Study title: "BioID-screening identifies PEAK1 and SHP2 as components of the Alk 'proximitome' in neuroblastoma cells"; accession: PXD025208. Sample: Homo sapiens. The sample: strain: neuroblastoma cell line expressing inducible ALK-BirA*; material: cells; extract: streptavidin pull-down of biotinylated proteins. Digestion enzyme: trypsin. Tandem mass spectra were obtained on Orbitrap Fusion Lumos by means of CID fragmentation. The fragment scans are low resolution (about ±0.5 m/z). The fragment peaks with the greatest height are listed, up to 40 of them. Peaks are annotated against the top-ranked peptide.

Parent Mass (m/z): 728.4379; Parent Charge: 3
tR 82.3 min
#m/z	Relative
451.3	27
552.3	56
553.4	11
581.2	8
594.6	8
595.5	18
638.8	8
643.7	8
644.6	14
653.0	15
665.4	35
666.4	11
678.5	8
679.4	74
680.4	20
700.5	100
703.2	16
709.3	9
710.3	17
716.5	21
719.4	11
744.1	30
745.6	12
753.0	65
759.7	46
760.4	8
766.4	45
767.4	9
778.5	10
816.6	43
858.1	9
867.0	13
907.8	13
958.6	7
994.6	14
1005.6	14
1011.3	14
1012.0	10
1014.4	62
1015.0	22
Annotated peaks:
451.3	y(1)
679.4	y(3)
766.4	y(4)
719.4	y(11)²⁺
958.6	b(6)
653.0	b(10)²⁺
709.3	b(11)²⁺
753.0	b(12)²⁺
867.0	b(14)²⁺
700.5	b(11)-H2O²⁺
744.1	b(12)-H2O²⁺
858.1	b(14)-H2O²⁺
680.4	y(3)+i
767.4	y(4)+i
Possible identities: {"[TMTpro]-VQTIVLTSGTLSPMK[TMTpro]": "very likely, 90%"}
Modifications: a TMTpro tag on the N-terminus and a TMTpro tag on K15
Matched intensity: 46%
Backbone bonds with an ion: 6 of 14
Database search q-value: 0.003
Protein: Fanconi anemia group J protein (BRIP1, Q9BX63)
Taxon: Homo sapiens
Neutral mass: 2182.292 Da
Order not fixed by the main ion series: V1-I4, V5-L6, T7-T10, P13-M14